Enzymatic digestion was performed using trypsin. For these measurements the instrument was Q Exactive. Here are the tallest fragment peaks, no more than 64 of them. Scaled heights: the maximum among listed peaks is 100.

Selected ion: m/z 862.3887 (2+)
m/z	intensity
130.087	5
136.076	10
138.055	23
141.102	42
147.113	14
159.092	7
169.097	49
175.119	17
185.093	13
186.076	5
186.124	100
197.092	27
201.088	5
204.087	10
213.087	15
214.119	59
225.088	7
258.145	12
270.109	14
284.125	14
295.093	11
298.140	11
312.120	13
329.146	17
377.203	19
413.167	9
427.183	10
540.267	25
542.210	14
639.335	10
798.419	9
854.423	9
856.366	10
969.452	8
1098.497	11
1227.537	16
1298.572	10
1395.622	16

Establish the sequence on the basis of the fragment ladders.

Precursor m/z 862.3887, charge 2+, neutral mass 1722.763 Da.

Beginning at water plus a proton (19.018), read the y ions from the C-terminus:
y1 147.113: +128.095 = K
y3 377.203: +230.090 = a gap that may be E + T, or M + V (this step gives no order)
y4 540.267: +163.064 = Y
y5 639.335: +99.068 = V
y7 854.423: +215.088 = a gap that may be N + T, or Q + S (this step gives no order)
y8 969.452: +115.029 = D
y9 1098.497: +129.045 = E
y10 1227.537: +129.040 = E
y11 1298.572: +71.035 = A
y12 1395.622: +97.050 = P
Last y ion to MH+: 328.15 = a gap of unknown composition

Stepping through the b ions from the N-terminus, beginning from a proton (1.007):
b2 214.119: +213.112 = a gap that may be G + R, or N + V (this step gives no order)
b3 329.146: +115.027 = D

These steps get as far as (213.112 Da)DPAEED(215.088 Da)VY(230.090 Da)K, leaving the gaps open.

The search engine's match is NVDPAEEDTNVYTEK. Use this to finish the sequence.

- NV: calculated 213.111, observed 213.112
- TN: calculated 215.091, observed 215.088
- TE: calculated 230.090, observed 230.090
Peptide mass: 1722.758 Da (calculated).

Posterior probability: 0.99
Assigned peaks:
130.087,y1-NH3
136.076,immonium Y
141.102,internal-PA-CO
147.113,y1
169.097,internal-PA
185.093,internal-DP-CO
186.124,a2
197.092,b2-NH3
201.088,internal-AE
213.087,internal-DP
214.119,b2
258.145,y2-H2O
284.125,internal-DPA
298.140,internal-PAE
312.120,b3-NH3
329.146,b3
377.203,y3
413.167,internal-DPAE
427.183,internal-PAEE
540.267,y4
542.210,internal-PAEED
639.335,y5
854.423,y7
969.452,y8
1098.497,y9
1227.537,y10
1298.572,y11
1395.622,y12